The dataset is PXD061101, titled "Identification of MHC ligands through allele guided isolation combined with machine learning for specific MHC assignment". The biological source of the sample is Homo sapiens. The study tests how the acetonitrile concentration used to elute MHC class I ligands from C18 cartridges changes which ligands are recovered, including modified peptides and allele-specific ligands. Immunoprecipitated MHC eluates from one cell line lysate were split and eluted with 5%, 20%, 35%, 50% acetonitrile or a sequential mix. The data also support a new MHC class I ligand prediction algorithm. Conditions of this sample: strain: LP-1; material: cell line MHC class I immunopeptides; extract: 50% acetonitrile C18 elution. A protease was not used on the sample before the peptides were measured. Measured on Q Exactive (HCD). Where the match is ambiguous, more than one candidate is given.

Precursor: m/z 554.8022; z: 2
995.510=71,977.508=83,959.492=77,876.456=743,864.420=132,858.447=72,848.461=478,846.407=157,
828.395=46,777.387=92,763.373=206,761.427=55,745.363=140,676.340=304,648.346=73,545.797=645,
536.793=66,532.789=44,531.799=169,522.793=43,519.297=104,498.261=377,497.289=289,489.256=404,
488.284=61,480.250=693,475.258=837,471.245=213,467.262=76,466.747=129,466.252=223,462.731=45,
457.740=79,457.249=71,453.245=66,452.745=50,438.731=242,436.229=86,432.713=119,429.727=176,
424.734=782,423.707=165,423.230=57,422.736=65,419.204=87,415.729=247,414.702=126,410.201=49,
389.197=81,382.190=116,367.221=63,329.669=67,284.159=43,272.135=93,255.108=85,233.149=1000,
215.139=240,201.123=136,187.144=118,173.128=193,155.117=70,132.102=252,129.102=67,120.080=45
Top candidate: DRFKESLTL
Confidence in the match: confident, 99%
Molecular formula: C49H81N13O16; Calculated monoisotopic mass: 1107.5924 Da; Precursor error: -2.3 ppm; Share of listed intensity explained: 57%; Source protein: Nectin-1 (NECTIN1, Q15223); Protein positions: 233-241; Taxon: Homo sapiens; Residues the ladder does not order: K4-E5
Peaks accounted for: y1 (132.102) | y2 (233.149) | y8++ (497.289) | b2 (272.135) | b3 (419.204) | b5 (676.340) | b6 (763.373) | b6++ (382.190) | b7 (876.456) | b7++ (438.731) | b8 (977.508) | b8++ (489.256) | y2-H2O (215.139) | y8-H2O++ (488.284) | b2-NH3 (255.108) | b5-H2O++ (329.669) | b6-H2O (745.363) | b7-H2O (858.447) | b7-H2O++ (429.727) | b8-H2O (959.492) | b8-H2O++ (480.250) | a5 (648.346) | a7 (848.461) | prec-H2O++ (545.797) | internal SL-CO (173.128) | internal SL (201.123) | F immonium (120.080)